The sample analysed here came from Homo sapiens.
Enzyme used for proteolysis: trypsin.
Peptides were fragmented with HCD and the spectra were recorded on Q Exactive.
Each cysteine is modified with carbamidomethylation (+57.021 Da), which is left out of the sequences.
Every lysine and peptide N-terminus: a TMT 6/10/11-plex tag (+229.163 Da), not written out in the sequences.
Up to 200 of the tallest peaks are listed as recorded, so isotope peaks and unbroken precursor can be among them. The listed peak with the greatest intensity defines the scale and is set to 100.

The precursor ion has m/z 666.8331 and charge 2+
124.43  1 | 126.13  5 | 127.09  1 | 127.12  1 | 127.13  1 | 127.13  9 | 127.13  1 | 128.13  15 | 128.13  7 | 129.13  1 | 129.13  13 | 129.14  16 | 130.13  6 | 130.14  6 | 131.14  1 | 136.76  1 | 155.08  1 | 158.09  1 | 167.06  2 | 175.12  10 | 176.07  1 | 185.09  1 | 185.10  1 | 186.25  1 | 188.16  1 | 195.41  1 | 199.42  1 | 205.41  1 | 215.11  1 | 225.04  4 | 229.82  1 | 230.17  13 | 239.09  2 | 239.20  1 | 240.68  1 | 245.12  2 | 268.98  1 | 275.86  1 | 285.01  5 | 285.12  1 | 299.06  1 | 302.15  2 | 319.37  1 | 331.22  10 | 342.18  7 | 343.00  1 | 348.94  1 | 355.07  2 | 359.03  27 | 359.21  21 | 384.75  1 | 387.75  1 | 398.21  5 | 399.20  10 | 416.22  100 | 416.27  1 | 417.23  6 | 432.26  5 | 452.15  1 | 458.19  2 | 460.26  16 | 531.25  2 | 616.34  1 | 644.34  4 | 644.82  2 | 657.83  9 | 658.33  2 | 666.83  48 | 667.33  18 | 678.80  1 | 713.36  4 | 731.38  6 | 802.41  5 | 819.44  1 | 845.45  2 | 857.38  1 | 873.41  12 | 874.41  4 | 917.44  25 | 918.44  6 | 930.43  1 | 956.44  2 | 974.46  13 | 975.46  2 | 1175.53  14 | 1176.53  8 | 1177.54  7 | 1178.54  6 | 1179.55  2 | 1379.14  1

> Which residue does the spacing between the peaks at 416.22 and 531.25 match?
Observed 115.03, residue mass 115.03, matched to asparagine (N) with deamidation.

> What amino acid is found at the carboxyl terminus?
The residue is arginine (R).

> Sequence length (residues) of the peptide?
Number of residues: 11.

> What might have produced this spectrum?
1. ETPSSAN(+0.98)GPSR: 99%

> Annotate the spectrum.
y1	175.12
y4	416.22
y5	531.25
y9	873.41
b1	359.21
b2	460.26
b4	644.34
b5	731.38
b6	802.41
b7	917.44
b8	974.46
y1-NH3	158.09
y2-NH3	245.12
y3-NH3	342.18
y4-H2O	398.21
y4-NH3	399.20
b5-H2O	713.36
a1	331.22
a2	432.26
precursor-H2O(2+)	657.83
precursor(2+)	666.83
int GP-CO	127.09
int GP	155.08
int PS	185.09
int PSSAN(+0.98)	458.19
intact tag	230.17
reporter	126.13
reporter	127.12
reporter	127.13
reporter	127.13
reporter	127.13
reporter	128.13
reporter	128.13
reporter	129.13
reporter	129.13
reporter	129.14
reporter	130.13
reporter	130.14
reporter	131.14
y4 iso1	417.23
precursor-H2O(2+) iso1	658.33
precursor(2+) iso1	667.33
y9 iso1	874.41
b7 iso1	918.44
b8 iso1	975.46